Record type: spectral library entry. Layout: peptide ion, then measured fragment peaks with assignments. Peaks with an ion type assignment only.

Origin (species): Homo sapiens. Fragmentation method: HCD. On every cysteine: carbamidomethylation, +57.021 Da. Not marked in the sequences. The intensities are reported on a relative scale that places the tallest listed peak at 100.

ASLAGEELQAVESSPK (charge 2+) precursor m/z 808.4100
129.102 9 y_1-H2O
159.076 15 b_2
173.128 17 internal SL-CO
185.128 14 internal LA
187.071 13 internal GE
201.123 15 internal SL
226.153 10 y_2-H2O
244.165 34 y_2
254.149 100 b_3-H2O
258.107 11 internal AGE
272.159 52 b_3
316.112 10 internal GEE
331.197 19 y_3
343.196 17 b_4
387.149 9 internal AGEE
400.219 9 b_5
418.228 22 y_4
511.250 9 b_6-H2O
529.256 9 b_6
547.271 31 y_5
646.339 21 y_6
717.376 39 y_7
771.380 39 b_8
828.411 13 y_8-NH3
845.432 35 y_8
958.517 40 y_9
1087.563 39 y_10
1216.603 18 y_11
1273.623 76 y_12
1344.660 38 y_13
Confidence: confident, 99%

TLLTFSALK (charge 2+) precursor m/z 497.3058
120.082 5 immonium F
129.104 6 y_1-H2O
130.087 3 y_1-NH3
147.114 7 y_1
187.146 100 a_2
215.141 37 b_2
249.125 2 internal TF
260.199 12 y_2
318.146 2 internal TFS-H2O
328.226 2 b_3
331.237 5 y_3
336.159 1 internal TFS
407.196 2 internal TFSA
418.269 7 y_4
565.341 12 y_5
666.388 31 y_6
761.463 6 y_7-H2O
779.473 59 y_7
892.557 2 y_8
Confidence: confident, 99%